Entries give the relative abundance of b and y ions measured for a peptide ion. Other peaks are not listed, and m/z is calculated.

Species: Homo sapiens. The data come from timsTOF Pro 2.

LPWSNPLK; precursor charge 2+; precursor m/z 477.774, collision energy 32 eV
(357.250; 100) [y3]
(558.325; 56) [y5]
(598.298; 53) [b5]
(471.293; 42) [y4]
(744.404; 42) [y6]
(695.351; 33) [b6]
(484.255; 29) [b4]
(841.457; 22) [y7]
(260.197; 15) [y2]
(397.223; 14) [b3]

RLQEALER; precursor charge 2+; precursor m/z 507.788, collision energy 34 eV
(488.283; 100) [y4]
(527.294; 83) [b4]
(858.468; 62) [y7]
(745.384; 48) [y6]
(598.331; 41) [b5]
(840.457; 40) [b7]
(304.162; 32) [y2]
(617.325; 32) [y5]
(417.246; 26) [y3]
(398.251; 22) [b3]
(711.415; 6) [b6]

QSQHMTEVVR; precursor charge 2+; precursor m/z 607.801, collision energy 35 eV
(481.215; 100) [b4]
(344.156; 72) [b3]
(502.298; 72) [y4]
(871.445; 63) [y7]
(603.346; 52) [y5]
(373.256; 51) [y3]
(734.387; 42) [y6]
(842.346; 41) [b7]
(999.504; 34) [y8]

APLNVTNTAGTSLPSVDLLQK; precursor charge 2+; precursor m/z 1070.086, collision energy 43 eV
(495.293; 100) [b5]
(811.431; 81) [b8]
(1099.636; 81) [y10]
(899.520; 64) [y8]
(1012.604; 61) [y9]
(275.171; 59) [y2]
(396.224; 59) [b4]
(501.340; 56) [y4]
(882.468; 50) [b9]
(1200.683; 46) [y11]
(939.489; 44) [b10]
(616.366; 40) [y5]
(388.255; 36) [y3]
(1328.742; 27) [y13]
(1257.705; 21) [y12]
(1040.537; 20) [b11]
(1127.569; 20) [b12]
(710.383; 19) [b7]
(715.435; 19) [y6]
(1337.706; 19) [b14]
(1240.653; 13) [b13]

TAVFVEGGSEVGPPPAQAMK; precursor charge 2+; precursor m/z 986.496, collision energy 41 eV
(272.160; 100) [b3]
(419.229; 87) [b4]
(839.444; 71) [y8]
(1076.526; 65) [b11]
(977.457; 48) [b10]
(548.286; 43) [y5]
(1325.652; 42) [y14]
(896.466; 37) [y9]
(647.340; 31) [b6]
(518.297; 25) [b5]
(995.534; 9) [y10]

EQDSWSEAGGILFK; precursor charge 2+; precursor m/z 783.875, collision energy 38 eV
(294.181; 100) [y2]
(921.504; 88) [y9]
(1160.485; 59) [b11]
(705.429; 56) [y7]
(1107.583; 52) [y10]
(634.392; 46) [y6]
(1309.642; 43) [y12]
(373.135; 42) [b3]
(834.472; 33) [y8]
(862.321; 20) [b7]
(1047.401; 18) [b10]

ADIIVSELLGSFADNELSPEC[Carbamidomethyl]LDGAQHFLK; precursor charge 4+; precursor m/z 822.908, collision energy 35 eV
(707.843; 100) [y12^2]
(751.359; 72) [y13^2]
(599.340; 60) [b6]
(728.383; 55) [b7]
(413.239; 52) [b4]
(929.444; 51) [y16^2]
(594.795; 50) [y10^2]
(807.901; 48) [y14^2]
(1501.710; 48) [y13]
(800.441; 44) [y7]
(986.957; 37) [y17^2]
(300.155; 37) [b3]
(915.468; 36) [y8]
(1139.526; 34) [y20^2]
(954.551; 32) [b9]
(1168.037; 32) [y21^2]
(1188.583; 27) [y10]
(841.467; 26) [b8]
(1098.604; 25) [b11]
(1011.572; 21) [b10]
(512.308; 20) [b5]
(407.265; 18) [y3]
(544.324; 17) [y4]
(1224.579; 14) [y22^2]

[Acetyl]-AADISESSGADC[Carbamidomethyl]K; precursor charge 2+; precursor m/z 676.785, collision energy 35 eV
(724.293; 100) [y7]
(493.208; 78) [y4]
(550.229; 78) [y5]
(307.143; 68) [y2]
(1168.479; 60) [y11]
(637.261; 55) [y6]
(300.119; 45) [b3]
(940.368; 37) [y9]
(853.336; 30) [y8]
(500.235; 27) [b5]
(422.170; 18) [y3]

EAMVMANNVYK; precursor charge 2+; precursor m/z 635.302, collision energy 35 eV
(839.408; 100) [y7]
(708.367; 45) [y6]
(938.476; 32) [y8]
(1069.517; 28) [y9]
(310.176; 26) [y2]
(409.245; 21) [y3]
(562.236; 19) [b5]
(431.196; 17) [b4]
(637.330; 17) [y5]
(523.287; 14) [y4]
(332.127; 13) [b3]
(861.359; 3) [b8]
(1140.554; 3) [y10]

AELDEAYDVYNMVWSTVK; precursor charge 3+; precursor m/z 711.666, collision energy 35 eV
(907.368; 100) [b8]
(434.261; 67) [y4]
(1127.555; 66) [y9]
(629.278; 53) [b6]
(1283.543; 48) [b11]
(1504.714; 45) [y12]
(620.340; 42) [y5]
(671.329; 40) [y11^2]
(719.409; 33) [y6]
(964.492; 30) [y8]
(1006.436; 28) [b9]
(429.198; 23) [b4]

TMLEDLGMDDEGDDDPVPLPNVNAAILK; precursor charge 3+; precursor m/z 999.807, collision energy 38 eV
(575.353; 100) [y11^2]
(1149.699; 60) [y11]
(470.285; 44) [y9^2]
(939.562; 43) [y9]
(673.414; 33) [y13^2]
(891.395; 21) [b8]
(760.355; 20) [b7]
(590.249; 20) [b5]
(526.827; 16) [y10^2]
(373.281; 15) [y3]
(874.465; 14) [y17^2]
(1148.044; 13) [y22^2]
(475.222; 13) [b4]
(515.355; 12) [y5]
(1054.013; 12) [y20^2]
(1119.533; 12) [y21^2]
(629.398; 12) [y6]
(444.318; 11) [y4]
(842.509; 11) [y8]
(1052.646; 11) [y10]
(788.441; 10) [y15^2]
(1204.586; 10) [y23^2]
(260.197; 10) [y2]
(624.887; 10) [y12^2]
(346.180; 10) [b3]
(1006.422; 10) [b9]
(728.466; 9) [y7]
(730.927; 9) [y14^2]
(703.333; 8) [b6]
(938.986; 8) [y18^2]
(1460.847; 8) [y14]
(1537.567; 7) [b14]
(1248.767; 6) [y12]
(1652.594; 5) [b15]
(1121.449; 5) [b10]
(1250.492; 4) [b11]
(1422.540; 4) [b13]
(1307.513; 3) [b12]
(1345.820; 2) [y13]